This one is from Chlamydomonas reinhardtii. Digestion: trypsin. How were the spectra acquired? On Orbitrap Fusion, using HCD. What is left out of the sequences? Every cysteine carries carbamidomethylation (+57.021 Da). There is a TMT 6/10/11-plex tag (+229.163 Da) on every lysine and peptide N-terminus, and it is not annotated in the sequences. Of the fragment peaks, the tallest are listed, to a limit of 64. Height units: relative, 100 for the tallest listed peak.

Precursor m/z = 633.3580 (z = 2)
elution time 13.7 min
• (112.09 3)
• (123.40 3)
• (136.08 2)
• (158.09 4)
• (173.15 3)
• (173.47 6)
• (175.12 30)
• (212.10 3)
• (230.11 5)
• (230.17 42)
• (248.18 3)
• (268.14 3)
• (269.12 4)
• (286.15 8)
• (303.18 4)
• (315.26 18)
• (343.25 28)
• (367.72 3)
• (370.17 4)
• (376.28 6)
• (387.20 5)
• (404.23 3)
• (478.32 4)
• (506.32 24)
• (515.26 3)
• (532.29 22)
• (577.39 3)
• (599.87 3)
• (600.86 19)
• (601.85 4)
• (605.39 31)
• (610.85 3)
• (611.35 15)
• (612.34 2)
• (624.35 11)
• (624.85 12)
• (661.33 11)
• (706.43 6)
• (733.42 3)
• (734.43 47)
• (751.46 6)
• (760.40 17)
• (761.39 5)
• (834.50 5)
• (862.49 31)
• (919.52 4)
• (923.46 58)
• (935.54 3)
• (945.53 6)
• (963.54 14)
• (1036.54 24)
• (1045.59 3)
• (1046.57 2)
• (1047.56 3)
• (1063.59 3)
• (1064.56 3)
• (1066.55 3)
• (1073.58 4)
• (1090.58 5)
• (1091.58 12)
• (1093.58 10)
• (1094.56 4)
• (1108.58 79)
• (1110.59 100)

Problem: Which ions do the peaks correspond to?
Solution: 175.12 y1, 303.18 y2, 404.23 y3, 532.29 y4, 661.33 y5, 760.40 y6, 923.46 y7, 343.25 b1, 506.32 b2, 605.39 b3, 734.43 b4, 862.49 b5, 963.54 b6, 158.09 y1-NH3, 286.15 y2-NH3, 387.20 y3-NH3, 515.26 y4-NH3, 945.53 b6-H2O, 1073.58 b7-H2O, 315.26 a1, 478.32 a2, 577.39 a3, 706.43 a4, 834.50 a5, 935.54 a6, 624.35 parent-H2O^2+, 624.85 parent-NH3^2+, 212.10 QT-H2O internal, 230.11 QT internal, 112.09 imm. R-NH3, 136.08 imm. Y, 230.17 tag ion

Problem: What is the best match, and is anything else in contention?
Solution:
- LYVEQTQR: confident

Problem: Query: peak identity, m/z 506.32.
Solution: The identity of the m/z 506.32 peak is b2: the first 2 residues (LY), charge 1+.

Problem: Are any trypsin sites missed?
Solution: No missed sites.

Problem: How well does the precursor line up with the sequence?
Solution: +2.8 ppm, based on a calculated m/z of 633.3562.

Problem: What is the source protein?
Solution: Bardet-biedl syndrome 1 protein (BBS1, A0ABF7PHF7), residues 449 to 456 (other genes whose proteins hold it: 1).